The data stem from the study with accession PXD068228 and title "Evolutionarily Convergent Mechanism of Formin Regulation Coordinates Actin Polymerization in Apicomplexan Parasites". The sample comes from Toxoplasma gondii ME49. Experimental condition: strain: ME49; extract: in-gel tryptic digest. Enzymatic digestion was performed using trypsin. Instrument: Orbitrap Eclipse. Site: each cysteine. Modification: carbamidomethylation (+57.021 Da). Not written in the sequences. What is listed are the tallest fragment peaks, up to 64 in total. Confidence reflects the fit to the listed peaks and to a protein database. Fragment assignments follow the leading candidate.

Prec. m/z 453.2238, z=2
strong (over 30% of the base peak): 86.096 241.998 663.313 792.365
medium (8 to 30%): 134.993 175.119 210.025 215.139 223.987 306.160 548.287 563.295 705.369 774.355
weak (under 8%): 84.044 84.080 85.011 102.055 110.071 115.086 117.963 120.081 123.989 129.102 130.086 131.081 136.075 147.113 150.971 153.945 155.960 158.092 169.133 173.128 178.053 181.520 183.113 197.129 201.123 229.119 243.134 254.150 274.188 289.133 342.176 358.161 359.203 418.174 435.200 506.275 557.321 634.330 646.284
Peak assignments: 175.119 y1, 306.160 y2, 435.200 y3, 548.287 y4, 663.313 y5, 243.134 b2, 358.161 b3, 158.092 y1-NH3, 289.133 y2-NH3, 418.174 y3-NH3, 646.284 y5-NH3, 215.139 a2, 201.123 internal DI-CO, 229.119 internal DI, 84.044 imm E-H2O, 86.096 imm L/I, 102.055 imm E
Call: IEDIEMR
Confidence: 0.99
Modified residues: none
Chemical formula: C37H64N10O14S
Calculated monoisotopic mass: 904.4324 Da
Explained intensity: 52%
Source protein: Splicing factor SF2 (SF2, S8FCU4)
Residues: 46-52
Order not shown by the fragments: I1-E2